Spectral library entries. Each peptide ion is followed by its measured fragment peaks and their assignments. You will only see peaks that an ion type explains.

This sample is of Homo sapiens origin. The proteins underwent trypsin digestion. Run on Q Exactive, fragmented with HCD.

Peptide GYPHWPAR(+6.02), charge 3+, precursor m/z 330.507
110.072(24) = imm(H)
136.076(100) = imm(Y)
159.092(5) = imm(W)
164.113(1) = y1-NH3
169.097(1) = int. PA
181.139(16) = y1
193.097(80) = a2
207.124(11) = int. PH-CO
221.092(4) = b2
235.119(52) = int. PH
252.176(2) = y2
296.151(8) = int. HW-CO
324.146(9) = int. HW
332.202(4) = y3-NH3
336.687(31) = y5²⁺
349.229(38) = y3
385.214(13) = y6²⁺
421.197(3) = int. PHW
517.299(2) = y4-H2O
518.283(4) = y4-NH3
535.309(61) = y4
672.368(10) = y5
Estimated confidence: confident, 99%